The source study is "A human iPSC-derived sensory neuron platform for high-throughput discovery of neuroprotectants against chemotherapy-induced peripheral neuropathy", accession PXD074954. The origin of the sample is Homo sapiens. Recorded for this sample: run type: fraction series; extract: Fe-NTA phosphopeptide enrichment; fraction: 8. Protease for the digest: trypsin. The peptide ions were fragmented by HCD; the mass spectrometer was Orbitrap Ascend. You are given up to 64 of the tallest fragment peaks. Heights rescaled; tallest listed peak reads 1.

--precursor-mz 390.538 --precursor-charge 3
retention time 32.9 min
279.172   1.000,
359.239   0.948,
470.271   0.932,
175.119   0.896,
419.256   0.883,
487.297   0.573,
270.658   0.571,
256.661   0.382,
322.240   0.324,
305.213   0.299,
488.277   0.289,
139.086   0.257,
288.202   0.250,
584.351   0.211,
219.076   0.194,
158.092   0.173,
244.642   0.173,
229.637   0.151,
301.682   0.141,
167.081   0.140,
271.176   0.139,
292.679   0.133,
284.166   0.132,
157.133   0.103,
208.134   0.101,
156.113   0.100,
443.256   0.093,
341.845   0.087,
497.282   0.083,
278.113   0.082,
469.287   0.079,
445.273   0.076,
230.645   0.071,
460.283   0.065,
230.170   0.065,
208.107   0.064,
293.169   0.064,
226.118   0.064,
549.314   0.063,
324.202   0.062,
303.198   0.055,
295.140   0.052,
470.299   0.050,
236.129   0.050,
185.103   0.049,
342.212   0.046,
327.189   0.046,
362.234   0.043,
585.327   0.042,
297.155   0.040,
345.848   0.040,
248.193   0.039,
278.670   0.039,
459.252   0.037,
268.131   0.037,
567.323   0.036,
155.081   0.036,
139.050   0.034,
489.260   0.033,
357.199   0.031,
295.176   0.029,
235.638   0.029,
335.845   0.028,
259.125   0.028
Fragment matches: {"y1": 175.119, "y2": 288.202, "y3": 359.239, "y4": 487.297, "y5": 584.351, "y5^2": 292.679, "b1": 419.256, "y1-17": 158.092, "y2-17": 271.176, "y3-17": 342.212, "y4-18": 469.287, "y4-17": 470.271, "y4-17^2": 235.638, "y5-17": 567.323, "y5-17^2": 284.166, "y6-98^2": 327.189, "b2-98": 488.277, "b3-98": 585.327, "internal PQ": 226.118, "internal PQA": 297.155, "cleaved tag": 305.213}
Peptide call: (+304.21)-NS(+79.97)PQALR
Certainty: 99%
Not ruled out: none found
PTMs: a TMTpro tag on the N-terminus and phosphorylation on S2
Calculated monoisotopic mass: 1168.5926 Da
Share of listed intensity explained: 54%
Bonds covered: 6 of 6
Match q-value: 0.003
From protein: Serine/threonine-protein kinase TAO1 (TAOK1, Q7L7X3)
Neutral mass: 1168.592 Da